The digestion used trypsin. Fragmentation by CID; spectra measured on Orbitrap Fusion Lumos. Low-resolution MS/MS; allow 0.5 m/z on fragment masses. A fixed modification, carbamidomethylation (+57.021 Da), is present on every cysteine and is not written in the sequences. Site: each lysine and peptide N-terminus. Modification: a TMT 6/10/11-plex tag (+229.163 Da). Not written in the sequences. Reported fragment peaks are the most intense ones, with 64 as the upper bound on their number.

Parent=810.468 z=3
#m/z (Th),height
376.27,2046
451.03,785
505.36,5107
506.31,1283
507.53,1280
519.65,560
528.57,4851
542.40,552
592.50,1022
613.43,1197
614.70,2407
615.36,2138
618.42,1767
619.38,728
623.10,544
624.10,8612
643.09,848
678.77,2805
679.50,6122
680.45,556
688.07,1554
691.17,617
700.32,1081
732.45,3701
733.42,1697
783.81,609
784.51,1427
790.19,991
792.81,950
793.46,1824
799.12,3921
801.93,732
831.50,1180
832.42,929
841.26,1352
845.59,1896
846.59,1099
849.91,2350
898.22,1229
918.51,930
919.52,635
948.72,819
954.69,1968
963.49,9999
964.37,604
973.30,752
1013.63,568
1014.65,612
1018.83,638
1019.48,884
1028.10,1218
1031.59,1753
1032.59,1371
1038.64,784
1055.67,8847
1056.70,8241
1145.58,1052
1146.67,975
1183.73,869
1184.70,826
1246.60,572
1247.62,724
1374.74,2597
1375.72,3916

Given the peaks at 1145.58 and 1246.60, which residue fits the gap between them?
A residue mass of 101.05, that of threonine (T), matches the observed gap of 101.02.

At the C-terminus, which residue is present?
Lysine, i.e. K.

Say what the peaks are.
376.27	y1
505.36	y2
618.42	y3
732.45	y4
845.59	y5
1055.67	y7
528.57	y7++
1183.73	y8
592.50	y8++
643.09	y9++
542.40	b3
613.43	b4
831.50	b6
918.51	b7
1031.59	b8
1145.58	b9
1246.60	b10
624.10	b10++
1374.74	b11
688.07	b11++
792.81	b13++
849.91	b14++
963.49	b16++
1038.64	y7-NH3
1013.63	b8-H2O
1014.65	b8-NH3
700.32	b5 or y10++
506.31	y2 iso1
619.38	y3 iso1
733.42	y4 iso1
846.59	y5 iso1
919.52	b7 iso1
1032.59	b8 iso1

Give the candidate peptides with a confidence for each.
1. QALASMSLNTQPILNLEK (prob. 0.99)

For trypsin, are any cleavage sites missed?
No, none.